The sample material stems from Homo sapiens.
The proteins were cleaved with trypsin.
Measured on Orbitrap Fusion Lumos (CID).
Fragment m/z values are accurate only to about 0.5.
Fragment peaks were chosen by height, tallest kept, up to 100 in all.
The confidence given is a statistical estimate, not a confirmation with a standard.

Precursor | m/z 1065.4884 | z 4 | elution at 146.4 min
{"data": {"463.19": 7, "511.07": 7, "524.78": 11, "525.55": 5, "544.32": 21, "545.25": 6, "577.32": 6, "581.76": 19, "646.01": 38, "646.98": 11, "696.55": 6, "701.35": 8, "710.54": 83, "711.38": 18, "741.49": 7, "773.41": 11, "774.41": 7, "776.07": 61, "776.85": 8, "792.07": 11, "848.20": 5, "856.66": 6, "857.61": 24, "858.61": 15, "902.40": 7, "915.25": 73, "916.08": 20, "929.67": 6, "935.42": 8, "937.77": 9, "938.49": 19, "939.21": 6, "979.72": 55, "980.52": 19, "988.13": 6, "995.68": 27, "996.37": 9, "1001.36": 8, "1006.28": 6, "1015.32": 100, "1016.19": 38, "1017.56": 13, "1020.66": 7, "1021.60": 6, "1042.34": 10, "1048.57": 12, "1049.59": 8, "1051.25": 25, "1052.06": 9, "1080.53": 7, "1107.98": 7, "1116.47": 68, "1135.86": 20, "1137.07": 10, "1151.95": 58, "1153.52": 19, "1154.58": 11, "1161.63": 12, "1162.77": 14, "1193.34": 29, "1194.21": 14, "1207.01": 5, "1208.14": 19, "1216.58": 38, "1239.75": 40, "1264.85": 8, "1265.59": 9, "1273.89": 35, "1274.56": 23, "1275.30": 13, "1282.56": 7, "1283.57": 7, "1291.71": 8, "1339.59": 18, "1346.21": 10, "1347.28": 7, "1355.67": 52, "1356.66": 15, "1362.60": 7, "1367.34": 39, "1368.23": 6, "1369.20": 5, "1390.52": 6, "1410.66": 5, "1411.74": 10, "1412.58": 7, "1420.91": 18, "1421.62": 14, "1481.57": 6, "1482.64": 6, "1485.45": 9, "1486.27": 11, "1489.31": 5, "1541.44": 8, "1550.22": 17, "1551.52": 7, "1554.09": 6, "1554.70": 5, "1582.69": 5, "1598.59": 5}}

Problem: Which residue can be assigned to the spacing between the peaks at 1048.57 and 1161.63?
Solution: The peaks are 113.06 apart, matching leucine or isoleucine (L/I) with residue mass 113.08.

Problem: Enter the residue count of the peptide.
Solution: Residue count: 33.

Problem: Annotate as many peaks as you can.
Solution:
m/z 524.78: b7 2+
m/z 544.32: y4
m/z 545.25: y4 iso1
m/z 577.32: y9 2+
m/z 646.01: b9 2+
m/z 701.35: b4
m/z 710.54: b10 2+
m/z 741.49: y12 2+
m/z 773.41: y6
m/z 774.41: y6 iso1
m/z 776.07: b11 2+
m/z 792.07: y13 2+
m/z 857.61: b12 2+
m/z 902.40: y7
m/z 915.25: b13 2+
m/z 935.42: b6
m/z 979.72: b14 2+
m/z 995.68: y16 2+
m/z 1015.32: b15 2+
m/z 1048.57: b7
m/z 1049.59: b7 iso1
m/z 1116.47: y18 2+
m/z 1135.86: b17 2+
m/z 1151.95: y19 2+
m/z 1153.52: y9
m/z 1154.58: y9 iso1
m/z 1161.63: b8
m/z 1193.34: b18 2+
m/z 1265.59: b19-H2O 2+ or y10-NH3
m/z 1273.89: y21 2+
m/z 1274.56: b19 2+
m/z 1282.56: y10
m/z 1283.57: y10 iso1
m/z 1339.59: b20 2+
m/z 1346.21: y22-H2O 2+
m/z 1410.66: y11
m/z 1411.74: y23-H2O 2+
m/z 1420.91: y23 2+
m/z 1481.57: y12
m/z 1482.64: y12 iso1
m/z 1485.45: y24 2+
m/z 1489.31: b23 2+
m/z 1582.69: y13

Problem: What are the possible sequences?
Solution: (tmt)-DRAEAYLIEEMYDEAIQDYETAQEHNENDQQIR, probability 0.99

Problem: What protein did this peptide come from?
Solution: DnaJ homolog subfamily C member 3 (DNAJC3, Q13217), residues 345 to 377.

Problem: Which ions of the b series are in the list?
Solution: b4, b6, b7, b8, b9, b10, b11, b12, b13, b14, b15, b17, b18, b19, b20 and b23.